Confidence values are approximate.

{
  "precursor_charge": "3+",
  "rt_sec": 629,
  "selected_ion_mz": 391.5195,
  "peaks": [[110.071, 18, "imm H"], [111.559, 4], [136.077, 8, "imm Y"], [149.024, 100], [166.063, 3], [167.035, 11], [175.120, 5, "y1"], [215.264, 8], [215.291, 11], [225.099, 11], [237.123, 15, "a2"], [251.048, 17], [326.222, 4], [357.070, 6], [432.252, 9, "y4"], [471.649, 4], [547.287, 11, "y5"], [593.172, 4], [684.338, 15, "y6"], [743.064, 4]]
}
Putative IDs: {"TYSHHDGVTR": "90%"}
Modified residues: none
Formula: C49H73N17O17
Error: -0.3 ppm
Matched intensity: 30%
Bond coverage: 4 of 9
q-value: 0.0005
Order not fixed by the main ion series: T1-H4, G7-T9

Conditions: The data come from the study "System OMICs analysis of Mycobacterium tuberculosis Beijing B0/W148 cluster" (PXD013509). The sample analysed here came from Mycobacterium tuberculosis. Conditions of this sample: material: cells; medium: Middlebrook 7H9 with OADC; extract: whole-cell lysate, in-gel trypsin digest. Enzymatic digestion was performed using trypsin. Mass spectrometer used: Q Exactive.